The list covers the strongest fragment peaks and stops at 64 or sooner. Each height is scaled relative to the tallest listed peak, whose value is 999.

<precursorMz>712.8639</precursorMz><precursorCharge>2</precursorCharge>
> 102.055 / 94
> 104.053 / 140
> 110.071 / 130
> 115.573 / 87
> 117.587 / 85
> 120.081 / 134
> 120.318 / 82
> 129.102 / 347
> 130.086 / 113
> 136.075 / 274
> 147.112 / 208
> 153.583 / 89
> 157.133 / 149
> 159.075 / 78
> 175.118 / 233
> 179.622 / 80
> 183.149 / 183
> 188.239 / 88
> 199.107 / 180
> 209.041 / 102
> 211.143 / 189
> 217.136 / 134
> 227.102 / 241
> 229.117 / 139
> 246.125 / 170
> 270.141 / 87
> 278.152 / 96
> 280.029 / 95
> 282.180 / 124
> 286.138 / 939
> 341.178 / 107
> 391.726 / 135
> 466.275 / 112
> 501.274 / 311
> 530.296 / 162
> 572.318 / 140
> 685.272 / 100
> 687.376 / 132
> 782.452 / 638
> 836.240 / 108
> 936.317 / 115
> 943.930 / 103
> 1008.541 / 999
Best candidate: GDLMPEPLAPSAAR [90%]
Error: +0.2 ppm | Explained intensity: 58% | Backbone bonds with an ion: 6 of 13 | Source protein: Pyruvate carboxylase subunit B (pycB, A0A0K2G978) | Residues: 485-498 | Order not shown by the fragments: G1-L3, P5-E6, P7-L8, P10-A13
Identified fragments:
ion	m/z
y1	175.12
y5	501.27
y6	572.32
y8	782.45
y8^2+	391.73
y10	1008.54
b3	286.14
internal SA	159.08
internal PL-28	183.15
internal PE-28	199.11
internal PL	211.14
internal PE	227.10
internal DL	229.12
internal PLA	282.18
immonium E	102.06
immonium M	104.05

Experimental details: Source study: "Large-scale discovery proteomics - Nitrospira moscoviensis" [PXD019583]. The sample under study is from Nitrospira moscoviensis. The sample: run type: fraction series; strain: M-1; genome: NZ_CP011801.1; material: cells; medium: NOB mineral salts medium with nitrite; setting: membrane bioreactor, steady state; extract: soluble protein fraction, high pH reversed-phase fractionated; fraction: high pH fraction 3. Protein digestion was performed with trypsin. The data come from Q Exactive.